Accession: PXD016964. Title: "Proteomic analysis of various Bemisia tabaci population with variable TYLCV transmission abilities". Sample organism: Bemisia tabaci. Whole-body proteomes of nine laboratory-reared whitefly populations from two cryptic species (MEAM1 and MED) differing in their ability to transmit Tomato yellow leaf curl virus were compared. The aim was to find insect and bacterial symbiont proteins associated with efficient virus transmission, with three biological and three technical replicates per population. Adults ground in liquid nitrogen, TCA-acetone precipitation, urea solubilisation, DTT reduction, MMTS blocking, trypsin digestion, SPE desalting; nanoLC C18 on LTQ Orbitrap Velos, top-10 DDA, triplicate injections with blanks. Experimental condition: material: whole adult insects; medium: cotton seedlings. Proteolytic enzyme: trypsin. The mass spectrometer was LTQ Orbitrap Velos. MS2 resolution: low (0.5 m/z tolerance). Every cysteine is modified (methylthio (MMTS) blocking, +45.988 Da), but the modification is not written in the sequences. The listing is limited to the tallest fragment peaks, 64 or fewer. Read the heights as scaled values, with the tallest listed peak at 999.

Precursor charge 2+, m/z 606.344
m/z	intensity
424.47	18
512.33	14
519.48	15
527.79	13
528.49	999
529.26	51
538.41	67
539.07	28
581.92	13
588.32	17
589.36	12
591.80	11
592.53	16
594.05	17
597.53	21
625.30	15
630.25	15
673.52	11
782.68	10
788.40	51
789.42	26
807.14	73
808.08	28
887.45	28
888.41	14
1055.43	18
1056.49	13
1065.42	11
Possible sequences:
#1 GVPAVYLEHVK, 99%
Modified residues: none
Elemental formula: C57H90N14O15
Backbone bonds with an ion: 3 of 10
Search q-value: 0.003
From protein: Triosephosphate isomerase (BEMITA_LOCUS9604, A0A7S5HG25)
Protein positions: 41-51
Organism: Bemisia tabaci
Cleavage: one end was not made by the enzyme
Stretches of unproven order: G1-V2, P3-A4, Y6-K11
Fragment matches:
y9++: 528.49
y6+: 788.40
y7+: 887.45
y6+ isotope: 789.42
p-H2O++: 597.53
y7+ isotope: 888.41